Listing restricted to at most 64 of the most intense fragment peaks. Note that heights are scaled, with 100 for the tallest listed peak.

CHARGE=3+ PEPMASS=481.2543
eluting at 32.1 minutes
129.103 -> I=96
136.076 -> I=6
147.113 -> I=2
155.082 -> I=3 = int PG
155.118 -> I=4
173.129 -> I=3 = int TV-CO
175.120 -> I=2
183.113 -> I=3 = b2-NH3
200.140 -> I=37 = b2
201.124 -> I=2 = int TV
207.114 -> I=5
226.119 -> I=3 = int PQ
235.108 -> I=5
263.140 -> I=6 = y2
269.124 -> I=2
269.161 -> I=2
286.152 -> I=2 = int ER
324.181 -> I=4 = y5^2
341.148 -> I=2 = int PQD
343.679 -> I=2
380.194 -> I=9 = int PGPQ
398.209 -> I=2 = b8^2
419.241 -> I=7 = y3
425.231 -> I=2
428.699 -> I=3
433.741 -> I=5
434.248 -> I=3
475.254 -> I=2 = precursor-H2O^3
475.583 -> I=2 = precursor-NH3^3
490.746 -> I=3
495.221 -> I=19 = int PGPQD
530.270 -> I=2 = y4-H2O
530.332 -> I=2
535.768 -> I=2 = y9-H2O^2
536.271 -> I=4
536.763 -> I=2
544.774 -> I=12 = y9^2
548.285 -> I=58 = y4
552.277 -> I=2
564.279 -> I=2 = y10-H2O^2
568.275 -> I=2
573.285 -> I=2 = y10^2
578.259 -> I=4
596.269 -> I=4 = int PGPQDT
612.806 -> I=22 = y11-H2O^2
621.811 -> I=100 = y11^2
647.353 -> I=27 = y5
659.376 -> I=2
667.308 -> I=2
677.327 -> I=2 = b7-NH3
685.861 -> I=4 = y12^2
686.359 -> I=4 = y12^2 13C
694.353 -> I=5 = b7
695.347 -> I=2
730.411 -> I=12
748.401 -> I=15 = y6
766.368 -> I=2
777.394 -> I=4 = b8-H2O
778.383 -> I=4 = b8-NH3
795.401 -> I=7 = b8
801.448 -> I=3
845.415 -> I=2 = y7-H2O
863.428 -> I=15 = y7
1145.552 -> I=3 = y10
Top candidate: AKPGPQDTVERPF
Certainty: firm, 99%
Elemental formula: C64H100N18O20 | Calculated monoisotopic mass: 1440.7361 Da | Mass error: +3.4 ppm | Bond coverage: 10 of 12

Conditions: The sample analysed here came from Homo sapiens. The spectra were recorded with HCD fragmentation.